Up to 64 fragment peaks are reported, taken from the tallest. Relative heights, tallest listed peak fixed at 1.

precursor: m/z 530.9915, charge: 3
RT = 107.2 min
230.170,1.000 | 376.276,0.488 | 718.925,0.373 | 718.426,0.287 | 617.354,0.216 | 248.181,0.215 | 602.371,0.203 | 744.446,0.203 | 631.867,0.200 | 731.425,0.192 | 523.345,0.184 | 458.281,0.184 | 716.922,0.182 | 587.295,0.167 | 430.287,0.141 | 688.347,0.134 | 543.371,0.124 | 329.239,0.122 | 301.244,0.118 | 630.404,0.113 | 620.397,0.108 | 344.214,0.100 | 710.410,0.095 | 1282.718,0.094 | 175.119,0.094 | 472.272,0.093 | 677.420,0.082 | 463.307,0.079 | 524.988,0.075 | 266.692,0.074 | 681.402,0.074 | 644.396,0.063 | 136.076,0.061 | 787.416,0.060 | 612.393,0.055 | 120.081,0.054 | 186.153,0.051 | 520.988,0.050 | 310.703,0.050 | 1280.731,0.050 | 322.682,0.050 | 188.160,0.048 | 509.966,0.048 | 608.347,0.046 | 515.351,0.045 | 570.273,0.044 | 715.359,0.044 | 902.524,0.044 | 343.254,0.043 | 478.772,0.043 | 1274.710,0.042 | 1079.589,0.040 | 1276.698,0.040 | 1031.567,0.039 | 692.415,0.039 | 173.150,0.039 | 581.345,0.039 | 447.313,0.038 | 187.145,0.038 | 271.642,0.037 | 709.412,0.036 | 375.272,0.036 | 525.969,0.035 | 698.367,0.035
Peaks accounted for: 376.276 -> y1 +K[TMT6plex]; 266.692 -> y2++ +R; 581.345 -> y8++; 631.867 -> y9++ +T; 329.239 -> b1 +[TMT6plex]-V; 430.287 -> b2 +T; 543.371 -> b3 +L; 630.404 -> b4 +S; 744.446 -> b5 +N; 608.347 -> b9++; 515.351 -> y2-NH3; 644.396 -> y3-NH3; 731.425 -> y4-NH3; 1031.567 -> y7-NH3; 612.393 -> b4-H2O; 301.244 -> a1; 524.988 -> prec-H2O+++; 230.170 -> cleaved tag
Best match: [TMT6plex]-VTLSNVSERK[TMT6plex], 0.99
Formula: C63[13C]8H125N17[15N]2O21
Theoretical neutral mass: 1589.9507 Da
Precursor mass error: +1.3 ppm
Bond coverage: 7 of 9
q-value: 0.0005
Measured neutral mass: 1589.953 Da
Order taken from the database: V6-E8

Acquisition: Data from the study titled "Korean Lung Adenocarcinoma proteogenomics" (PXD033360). The sample was sourced from Homo sapiens. The sample: material: lung tissue; clinical group: never-smoker lung adenocarcinoma without EGFR or ALK alteration; extract: tryptic peptides, high-pH reversed-phase fraction, global proteome; fraction: 12. The digesting enzyme was trypsin. Instrument = Q Exactive; fragmentation = HCD.